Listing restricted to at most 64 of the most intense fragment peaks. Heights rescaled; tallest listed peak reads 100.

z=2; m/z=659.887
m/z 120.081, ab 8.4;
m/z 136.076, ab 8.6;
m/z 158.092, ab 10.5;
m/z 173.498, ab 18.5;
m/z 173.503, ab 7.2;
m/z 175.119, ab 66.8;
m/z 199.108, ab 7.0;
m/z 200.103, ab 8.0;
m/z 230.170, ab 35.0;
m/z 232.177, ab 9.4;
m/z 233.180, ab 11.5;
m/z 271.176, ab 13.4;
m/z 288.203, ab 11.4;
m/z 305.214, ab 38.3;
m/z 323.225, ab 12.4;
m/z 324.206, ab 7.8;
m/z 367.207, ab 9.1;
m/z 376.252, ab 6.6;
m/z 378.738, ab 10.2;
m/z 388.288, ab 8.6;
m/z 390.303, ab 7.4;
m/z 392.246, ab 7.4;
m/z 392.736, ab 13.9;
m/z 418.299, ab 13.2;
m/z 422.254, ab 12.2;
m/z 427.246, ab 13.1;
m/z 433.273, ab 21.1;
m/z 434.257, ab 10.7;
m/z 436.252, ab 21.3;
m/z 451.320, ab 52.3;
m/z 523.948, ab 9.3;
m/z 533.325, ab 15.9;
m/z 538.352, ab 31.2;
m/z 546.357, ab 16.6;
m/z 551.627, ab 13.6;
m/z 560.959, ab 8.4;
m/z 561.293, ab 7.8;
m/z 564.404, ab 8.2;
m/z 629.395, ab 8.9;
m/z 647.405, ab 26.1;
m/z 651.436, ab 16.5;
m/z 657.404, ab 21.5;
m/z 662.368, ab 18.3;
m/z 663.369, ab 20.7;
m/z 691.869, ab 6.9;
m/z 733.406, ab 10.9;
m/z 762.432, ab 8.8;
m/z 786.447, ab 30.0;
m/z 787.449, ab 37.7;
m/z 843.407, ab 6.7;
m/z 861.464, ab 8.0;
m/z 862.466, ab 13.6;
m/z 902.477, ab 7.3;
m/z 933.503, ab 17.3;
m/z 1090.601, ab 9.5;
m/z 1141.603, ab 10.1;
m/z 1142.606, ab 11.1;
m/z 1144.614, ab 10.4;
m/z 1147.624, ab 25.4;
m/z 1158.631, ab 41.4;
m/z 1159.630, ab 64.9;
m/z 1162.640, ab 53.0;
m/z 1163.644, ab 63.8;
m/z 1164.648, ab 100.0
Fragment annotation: 175.119 is y1 +R | 288.203 is y2 +L | 657.404 is y6 | 786.447 is y7 +E | 418.299 is b1 +[+304.2071]-L | 533.325 is b2 +D | 662.368 is b3 +E | 733.406 is b4 +A | 861.464 is b5 +Q | 158.092 is y1-NH3 | 271.176 is y2-NH3 | 390.303 is a1 | 305.214 is tag ion
What it could be:
1. [+304.2071]-LDEAQAVLR, 0.99
Chemical formula: C51[13C]7H100N14[15N]2O18 | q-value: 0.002 | Residues the ladder does not order: A6-V7

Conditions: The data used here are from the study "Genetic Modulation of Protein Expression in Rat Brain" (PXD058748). Source species: Rattus norvegicus. Recorded for this sample: material: whole brain. Digestion enzyme: trypsin. The measurements used Orbitrap Fusion as the mass spectrometer and HCD for fragmentation.